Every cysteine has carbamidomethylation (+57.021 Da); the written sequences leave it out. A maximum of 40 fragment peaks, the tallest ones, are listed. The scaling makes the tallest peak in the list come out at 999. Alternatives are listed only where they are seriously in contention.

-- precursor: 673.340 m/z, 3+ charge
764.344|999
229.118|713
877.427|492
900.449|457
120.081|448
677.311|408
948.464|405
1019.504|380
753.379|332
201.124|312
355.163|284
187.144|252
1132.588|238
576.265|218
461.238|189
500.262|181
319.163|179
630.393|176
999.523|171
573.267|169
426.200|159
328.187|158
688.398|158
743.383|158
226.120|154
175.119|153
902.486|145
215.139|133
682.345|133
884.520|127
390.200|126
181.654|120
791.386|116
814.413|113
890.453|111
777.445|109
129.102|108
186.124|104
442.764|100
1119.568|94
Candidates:
1. VEVPQEAFVAALSTDAAGDK [0.99]
Modifications: none | Calculated mass: 2017.0004 Da | Matched intensity: 73% | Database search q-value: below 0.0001 | Protein's organism: Mycobacterium tuberculosis | Measured neutral mass: 2016.998 Da | Residues the ladder does not order: V1-E2, P4-E6, G18-K20
Interpreted peaks: 319.163 y3, 390.200 y4, 461.238 y5, 576.265 y6, 677.311 y7, 764.344 y8, 877.427 y9, 948.464 y10, 1019.504 y11, 229.118 b2, 328.187 b3, 682.345 b6, 753.379 b7, 900.449 b8, 999.523 b9, 129.102 y1-H2O, 201.124 a2, 226.120 internal-PQ, 355.163 internal-PQE, 426.200 internal-PQEA, 573.267 internal-PQEAF, 120.081 immonium F

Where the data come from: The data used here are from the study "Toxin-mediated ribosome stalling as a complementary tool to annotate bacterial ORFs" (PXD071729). Biological source: Mycobacterium tuberculosis H37Rv. Enzymatic digestion was performed using trypsin. The mass spectrometer was Orbitrap Eclipse.